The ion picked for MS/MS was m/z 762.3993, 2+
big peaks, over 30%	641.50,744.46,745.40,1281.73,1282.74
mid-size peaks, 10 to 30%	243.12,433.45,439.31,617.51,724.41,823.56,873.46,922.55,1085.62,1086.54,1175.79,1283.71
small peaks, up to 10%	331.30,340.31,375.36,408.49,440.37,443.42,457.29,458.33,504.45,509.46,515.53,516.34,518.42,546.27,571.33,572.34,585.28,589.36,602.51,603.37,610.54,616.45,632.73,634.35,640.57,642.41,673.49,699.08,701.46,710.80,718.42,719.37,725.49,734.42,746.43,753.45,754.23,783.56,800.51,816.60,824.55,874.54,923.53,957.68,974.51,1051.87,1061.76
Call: NQPVYVVNTTFGGK
Probability: 99%
Runners-up: -
Chemical formula: C69H106N18O21; Share of listed intensity explained: 52%; Bonds covered: 7 of 13; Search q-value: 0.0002; Protein: Lipoprotein (MXAN_2793, Q1D8L3); Position in protein: 236-249; Species: Myxococcus xanthus; Residues whose order the peaks leave open: N1-Q2, N8-T9, T10-K14
Peak identities: 1281.73 is y12+ | 1282.74 is y12+ M+1 | 641.50 is y12++ | 1085.62 is y10+ | 243.12 is b2+ | 724.41 is y7+ | 922.55 is y9+ | 823.56 is y8+ | 1086.54 is y10+ M+1 | 439.31 is b4+ | 701.46 is b6+ | 753.45 is precursor-H2O++ | 923.53 is y9+ M+1 | 725.49 is y7+ M+1 | 585.28 is b5-NH3+ | 824.55 is y8+ M+1 | 800.51 is b7+ | 340.31 is b3+ | 673.49 is a6+ | 783.56 is b7-NH3+ | 509.46 is y5+

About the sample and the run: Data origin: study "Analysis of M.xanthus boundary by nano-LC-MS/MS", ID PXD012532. The sample is from Myxococcus xanthus DK 1622. Recorded for this sample: strain: DK1622; material: colony cells from interaction zone; medium: CTT agar (1.5%); pairing: wild type with wild type (non-boundary); genotype: wild type. Digested with trypsin. The measurements used LTQ Orbitrap Velos as the mass spectrometer and CID for fragmentation. Fragment m/z values are accurate only to about 0.5.